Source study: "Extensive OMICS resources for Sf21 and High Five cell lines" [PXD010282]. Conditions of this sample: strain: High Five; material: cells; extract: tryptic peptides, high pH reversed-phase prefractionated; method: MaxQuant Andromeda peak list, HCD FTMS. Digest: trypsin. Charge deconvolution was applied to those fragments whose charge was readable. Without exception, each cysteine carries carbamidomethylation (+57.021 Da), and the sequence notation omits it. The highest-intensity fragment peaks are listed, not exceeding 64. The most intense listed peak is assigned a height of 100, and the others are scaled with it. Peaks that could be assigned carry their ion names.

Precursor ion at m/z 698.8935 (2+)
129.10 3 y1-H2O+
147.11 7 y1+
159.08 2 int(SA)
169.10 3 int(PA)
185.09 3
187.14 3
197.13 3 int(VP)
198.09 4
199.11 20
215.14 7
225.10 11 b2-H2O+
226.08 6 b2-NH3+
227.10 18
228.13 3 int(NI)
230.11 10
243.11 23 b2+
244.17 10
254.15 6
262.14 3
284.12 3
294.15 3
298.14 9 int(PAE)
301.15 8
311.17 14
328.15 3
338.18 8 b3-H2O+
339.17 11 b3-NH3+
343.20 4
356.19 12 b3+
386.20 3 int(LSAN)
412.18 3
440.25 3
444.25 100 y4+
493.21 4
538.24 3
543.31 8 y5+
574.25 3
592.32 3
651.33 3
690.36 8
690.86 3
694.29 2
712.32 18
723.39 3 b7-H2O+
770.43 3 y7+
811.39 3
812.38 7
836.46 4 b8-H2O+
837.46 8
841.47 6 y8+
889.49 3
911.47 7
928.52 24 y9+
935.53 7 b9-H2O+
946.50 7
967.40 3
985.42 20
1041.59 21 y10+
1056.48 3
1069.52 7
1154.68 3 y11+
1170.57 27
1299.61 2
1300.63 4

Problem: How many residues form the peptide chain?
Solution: 13 residues.

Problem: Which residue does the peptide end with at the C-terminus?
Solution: Lysine, written K.

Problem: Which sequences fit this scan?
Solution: QNILSANLVPAEK
Chance of being right: 0.99

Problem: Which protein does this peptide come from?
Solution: mRNA m(6)A methyltransferase (LOC113494182, A0A7E5VIR5, Trichoplusia ni), residues 30 to 42 (other genes whose proteins hold it: 1).

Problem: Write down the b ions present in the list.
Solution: b2 and b3.